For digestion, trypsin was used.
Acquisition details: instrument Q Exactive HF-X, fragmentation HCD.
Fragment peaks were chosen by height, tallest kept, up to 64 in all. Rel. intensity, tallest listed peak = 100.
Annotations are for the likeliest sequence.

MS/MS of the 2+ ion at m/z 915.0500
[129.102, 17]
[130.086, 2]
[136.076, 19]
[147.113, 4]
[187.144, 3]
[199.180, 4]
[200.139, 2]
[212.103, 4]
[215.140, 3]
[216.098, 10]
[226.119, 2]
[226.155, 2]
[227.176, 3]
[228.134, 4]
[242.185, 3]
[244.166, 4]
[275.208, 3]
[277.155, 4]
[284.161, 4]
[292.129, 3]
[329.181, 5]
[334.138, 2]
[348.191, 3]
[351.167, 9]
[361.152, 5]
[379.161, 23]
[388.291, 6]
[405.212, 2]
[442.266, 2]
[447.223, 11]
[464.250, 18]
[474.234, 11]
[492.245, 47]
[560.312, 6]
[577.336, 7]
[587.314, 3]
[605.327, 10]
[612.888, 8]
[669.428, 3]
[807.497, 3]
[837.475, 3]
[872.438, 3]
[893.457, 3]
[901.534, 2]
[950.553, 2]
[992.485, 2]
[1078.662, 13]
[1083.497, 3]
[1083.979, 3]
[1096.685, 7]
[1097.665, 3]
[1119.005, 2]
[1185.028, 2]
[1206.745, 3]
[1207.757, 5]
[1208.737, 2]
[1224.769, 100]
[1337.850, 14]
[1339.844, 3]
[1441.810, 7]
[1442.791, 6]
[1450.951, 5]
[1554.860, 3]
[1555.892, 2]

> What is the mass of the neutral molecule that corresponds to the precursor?
1828.085 Da, calculated as (m/z − 1.00728) × 2.

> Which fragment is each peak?
* 129.102 = y1-18
* 130.086 = y1-17
* 136.076 = Imm-Y
* 147.113 = y1
* 199.180 = internal LI-28
* 216.098 = b3
* 227.176 = internal LI
* 242.185 = internal LK
* 275.208 = y2
* 277.155 = internal YL
* 292.129 = internal GAY
* 348.191 = internal AYL
* 351.167 = a4
* 361.152 = b4-18
* 379.161 = b4
* 388.291 = y3
* 405.212 = internal GAYL
* 464.250 = a5
* 474.234 = b5-18
* 492.245 = b5
* 577.336 = a6
* 587.314 = b6-18
* 605.327 = b6
* 612.888 = y10^2
* 669.428 = y11^2
* 807.497 = y13^2
* 901.534 = y7
* 1206.745 = y10-18
* 1207.757 = y10-18 isotope
* 1224.769 = y10
* 1337.850 = y11
* 1441.810 = b13
* 1450.951 = y12

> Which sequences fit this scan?
SGAYLIPLLERLDLKK
How sure: 99%
Lower-ranked matches: none in contention